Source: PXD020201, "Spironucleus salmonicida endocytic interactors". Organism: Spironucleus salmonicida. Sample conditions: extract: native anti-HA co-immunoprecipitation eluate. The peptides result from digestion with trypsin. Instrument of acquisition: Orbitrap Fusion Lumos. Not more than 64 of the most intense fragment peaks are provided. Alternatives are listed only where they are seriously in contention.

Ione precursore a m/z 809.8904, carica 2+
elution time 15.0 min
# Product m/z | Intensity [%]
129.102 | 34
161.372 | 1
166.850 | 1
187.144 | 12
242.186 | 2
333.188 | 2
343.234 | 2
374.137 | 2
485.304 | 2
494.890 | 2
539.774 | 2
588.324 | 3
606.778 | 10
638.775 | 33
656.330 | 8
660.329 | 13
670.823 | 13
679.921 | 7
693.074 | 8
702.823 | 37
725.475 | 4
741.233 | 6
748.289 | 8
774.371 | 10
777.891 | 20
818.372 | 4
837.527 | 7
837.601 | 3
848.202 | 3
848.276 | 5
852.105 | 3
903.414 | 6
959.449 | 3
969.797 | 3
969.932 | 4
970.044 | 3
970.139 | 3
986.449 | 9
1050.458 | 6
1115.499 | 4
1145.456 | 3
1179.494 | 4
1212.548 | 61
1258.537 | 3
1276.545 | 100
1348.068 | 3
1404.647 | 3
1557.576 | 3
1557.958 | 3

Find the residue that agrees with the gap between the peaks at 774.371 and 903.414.
The gap comes to 129.043. The residue that fits is glutamate (E), residue mass 129.043.

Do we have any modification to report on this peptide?
Reportable modification: yes; oxidation on M6.

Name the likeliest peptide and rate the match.
TLKPEM[+15.9949]ENPTEASR [0.99]

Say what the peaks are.
333.188 -> y3, 660.329 -> y6, 774.371 -> y7, 903.414 -> y8, 1050.458 -> y9, 1179.494 -> y10, 1276.545 -> y11, 638.775 -> y11^2, 1404.647 -> y12, 702.823 -> y12^2, 343.234 -> b3, 959.449 -> b8, 986.449 -> y9-64, 1115.499 -> y10-64, 1212.548 -> y11-64, 1258.537 -> y11-18, 606.778 -> y11-64^2, 670.823 -> y12-64^2, 187.144 -> a2, 777.891 -> p-64^2, 242.186 -> int(LK), 374.137 -> int(PEM[+15.9949])

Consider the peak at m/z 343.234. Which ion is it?
m/z 343.234, ion b3, the first 3 residues (TLK), charge 1+.